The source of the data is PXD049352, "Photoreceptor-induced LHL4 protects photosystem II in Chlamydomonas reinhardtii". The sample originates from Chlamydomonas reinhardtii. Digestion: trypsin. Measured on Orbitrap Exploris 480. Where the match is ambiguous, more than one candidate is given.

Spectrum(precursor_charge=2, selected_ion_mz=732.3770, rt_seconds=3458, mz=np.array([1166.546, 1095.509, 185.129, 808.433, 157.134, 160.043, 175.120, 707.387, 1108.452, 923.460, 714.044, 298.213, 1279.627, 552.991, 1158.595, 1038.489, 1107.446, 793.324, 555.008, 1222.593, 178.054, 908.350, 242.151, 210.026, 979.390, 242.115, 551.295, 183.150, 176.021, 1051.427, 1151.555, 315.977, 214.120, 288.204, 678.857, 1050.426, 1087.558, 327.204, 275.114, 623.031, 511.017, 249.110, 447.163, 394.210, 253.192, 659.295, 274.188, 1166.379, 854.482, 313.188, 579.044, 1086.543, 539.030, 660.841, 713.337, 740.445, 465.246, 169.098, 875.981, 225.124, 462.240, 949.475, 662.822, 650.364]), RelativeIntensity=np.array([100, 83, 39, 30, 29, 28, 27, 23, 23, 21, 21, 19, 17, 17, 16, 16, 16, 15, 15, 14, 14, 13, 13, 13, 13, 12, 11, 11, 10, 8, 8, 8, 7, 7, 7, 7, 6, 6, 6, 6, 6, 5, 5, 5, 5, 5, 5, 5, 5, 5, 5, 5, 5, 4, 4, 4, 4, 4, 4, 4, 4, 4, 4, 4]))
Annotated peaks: 175.120: y1; 274.188: y2; 551.295: y4; 650.364: y5; 707.387: y6; 808.433: y7; 923.460: y8; 1038.489: y9; 1095.509: y10; 1166.546: y11; 1279.627: y12; 185.129: b2; 298.213: b3; 157.134: a2; 214.120: internal VN; 242.151: internal IAG
Interpretation: ALIAGDDTGVNYVR 0.99
Formula: C63H102N18O22
Precursor mass error: -1.5 ppm
Intensity explained: 51%
Measured neutral mass: 1462.739 Da
Residues the ladder does not order: A1-L2, N11-Y12